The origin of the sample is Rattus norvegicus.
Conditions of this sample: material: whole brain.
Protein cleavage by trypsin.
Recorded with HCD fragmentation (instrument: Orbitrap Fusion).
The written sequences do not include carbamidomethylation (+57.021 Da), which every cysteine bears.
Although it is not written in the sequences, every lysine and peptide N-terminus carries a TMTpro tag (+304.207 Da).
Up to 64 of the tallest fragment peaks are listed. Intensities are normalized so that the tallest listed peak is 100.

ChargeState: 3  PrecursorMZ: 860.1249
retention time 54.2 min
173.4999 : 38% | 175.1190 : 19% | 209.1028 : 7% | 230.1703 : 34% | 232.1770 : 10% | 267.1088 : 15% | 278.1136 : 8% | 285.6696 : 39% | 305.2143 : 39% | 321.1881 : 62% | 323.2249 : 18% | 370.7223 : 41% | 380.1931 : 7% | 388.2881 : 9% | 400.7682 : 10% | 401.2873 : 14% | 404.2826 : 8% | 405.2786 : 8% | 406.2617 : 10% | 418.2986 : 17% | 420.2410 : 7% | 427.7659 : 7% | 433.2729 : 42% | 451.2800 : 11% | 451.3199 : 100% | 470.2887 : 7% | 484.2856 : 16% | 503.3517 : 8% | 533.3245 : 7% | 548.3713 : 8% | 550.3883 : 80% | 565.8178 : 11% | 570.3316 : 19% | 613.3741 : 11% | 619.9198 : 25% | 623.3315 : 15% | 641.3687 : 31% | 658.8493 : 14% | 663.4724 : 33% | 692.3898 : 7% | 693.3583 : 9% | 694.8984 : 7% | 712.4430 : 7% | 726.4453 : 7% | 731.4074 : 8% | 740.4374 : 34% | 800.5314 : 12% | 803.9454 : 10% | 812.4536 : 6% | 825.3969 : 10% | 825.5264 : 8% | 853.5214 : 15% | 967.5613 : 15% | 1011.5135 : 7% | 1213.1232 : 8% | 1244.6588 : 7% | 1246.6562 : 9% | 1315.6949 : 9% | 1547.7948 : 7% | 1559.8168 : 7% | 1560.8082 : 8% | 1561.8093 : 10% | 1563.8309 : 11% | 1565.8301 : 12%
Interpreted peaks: 209.10 HA internal, 267.11 EH internal, 278.11 NY internal, 285.67 b2++, 305.21 tag ion, 321.19 b3++, 370.72 b4++, 380.19 EHL internal, 400.77 y4++, 405.28 a1+, 433.27 b1+, 451.32 y1+, 484.29 b6++, 550.39 y2+, 565.82 b7++, 570.33 b2+, 613.37 a3+, 623.33 b8++, 641.37 b3+, 658.85 b9++, 663.47 y3+, 693.36 b10-H2O++, 712.44 a4+, 740.44 b4+, 800.53 y4+, 825.40 b12++, 825.53 a5+, 853.52 b5+, 967.56 b6+, 1244.66 y8-H2O+, 1315.69 y9-H2O+
Best candidate: QHAVINYDASMDEHLVK, 0.99
Modified residues: only the fixed ones | Mass error: +0.9 ppm | Intensity explained: 66% | Backbone bonds with an ion: 14 of 16 | Taxon: Rattus norvegicus | Precursor neutral mass: 2577.353 Da